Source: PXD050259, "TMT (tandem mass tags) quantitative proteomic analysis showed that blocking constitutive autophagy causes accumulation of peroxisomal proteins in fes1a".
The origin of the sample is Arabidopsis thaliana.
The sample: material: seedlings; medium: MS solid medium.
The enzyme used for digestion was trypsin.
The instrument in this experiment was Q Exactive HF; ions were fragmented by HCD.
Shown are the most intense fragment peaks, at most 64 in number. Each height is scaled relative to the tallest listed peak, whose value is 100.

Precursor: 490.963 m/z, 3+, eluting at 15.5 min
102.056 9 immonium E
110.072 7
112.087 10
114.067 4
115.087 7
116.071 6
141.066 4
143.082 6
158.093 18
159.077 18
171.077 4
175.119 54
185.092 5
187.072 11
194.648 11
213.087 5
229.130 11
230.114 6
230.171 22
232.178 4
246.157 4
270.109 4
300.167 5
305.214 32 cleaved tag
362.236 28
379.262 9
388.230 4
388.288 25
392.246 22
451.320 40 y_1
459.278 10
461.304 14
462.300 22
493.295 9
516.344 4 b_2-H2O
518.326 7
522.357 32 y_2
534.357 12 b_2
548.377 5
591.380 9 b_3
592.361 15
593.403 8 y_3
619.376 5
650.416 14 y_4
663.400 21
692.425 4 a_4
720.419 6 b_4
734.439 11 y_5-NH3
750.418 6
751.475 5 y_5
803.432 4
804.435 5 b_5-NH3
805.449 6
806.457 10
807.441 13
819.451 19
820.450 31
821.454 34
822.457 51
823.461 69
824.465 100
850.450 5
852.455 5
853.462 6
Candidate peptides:
1. TK(+304.21)GETGAAK(+304.21): near certain, 99%
Elemental formula: C51[13C]14H113N13[15N]4O20
Cleavages seen: 7 of 8
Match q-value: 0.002
Observed mass: 1469.867 Da